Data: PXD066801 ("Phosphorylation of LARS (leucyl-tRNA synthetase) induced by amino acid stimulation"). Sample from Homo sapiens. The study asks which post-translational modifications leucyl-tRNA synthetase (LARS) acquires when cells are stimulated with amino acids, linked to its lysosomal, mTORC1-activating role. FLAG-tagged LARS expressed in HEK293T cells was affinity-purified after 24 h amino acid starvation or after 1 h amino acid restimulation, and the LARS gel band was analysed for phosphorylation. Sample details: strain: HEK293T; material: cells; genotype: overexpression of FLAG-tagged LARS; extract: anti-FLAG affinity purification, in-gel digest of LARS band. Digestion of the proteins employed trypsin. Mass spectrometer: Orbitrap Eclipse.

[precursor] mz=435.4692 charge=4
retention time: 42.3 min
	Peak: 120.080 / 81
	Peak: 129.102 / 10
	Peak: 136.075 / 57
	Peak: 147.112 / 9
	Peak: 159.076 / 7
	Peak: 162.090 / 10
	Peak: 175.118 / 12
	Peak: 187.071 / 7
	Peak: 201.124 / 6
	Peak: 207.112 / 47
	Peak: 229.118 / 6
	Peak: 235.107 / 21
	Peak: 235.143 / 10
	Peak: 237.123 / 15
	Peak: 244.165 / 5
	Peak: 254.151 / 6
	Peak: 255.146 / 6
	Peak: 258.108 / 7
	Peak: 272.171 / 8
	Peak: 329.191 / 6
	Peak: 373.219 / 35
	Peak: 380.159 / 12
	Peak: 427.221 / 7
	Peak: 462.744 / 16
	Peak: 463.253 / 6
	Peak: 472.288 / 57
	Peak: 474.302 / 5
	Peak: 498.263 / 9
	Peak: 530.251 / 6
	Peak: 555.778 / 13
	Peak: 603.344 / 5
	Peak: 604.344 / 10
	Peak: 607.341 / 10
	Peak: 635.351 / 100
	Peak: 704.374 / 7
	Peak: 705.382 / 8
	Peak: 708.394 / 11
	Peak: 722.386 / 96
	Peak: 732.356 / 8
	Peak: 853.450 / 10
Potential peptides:
1) ATVEEVDAAMNARPHK 90%
Mods: none
Molecular formula: C72H119N23O25S
Calculated monoisotopic mass: 1737.8468 Da
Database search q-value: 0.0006
Neutral mass: 1737.848 Da
Termini: one end was not made by the enzyme
Order taken from the database: A1-E5, M10-H15
Annotated peaks:
* 129.102 = y1-H2O
* 147.112 = y1
* 244.165 = a3
* 254.151 = b3-H2O
* 427.221 = y7 2+
* 462.744 = y8 2+
* 498.263 = y9 2+
* 530.251 = b5
* 555.778 = y10 2+
* 705.382 = y6-NH3
* 853.450 = y7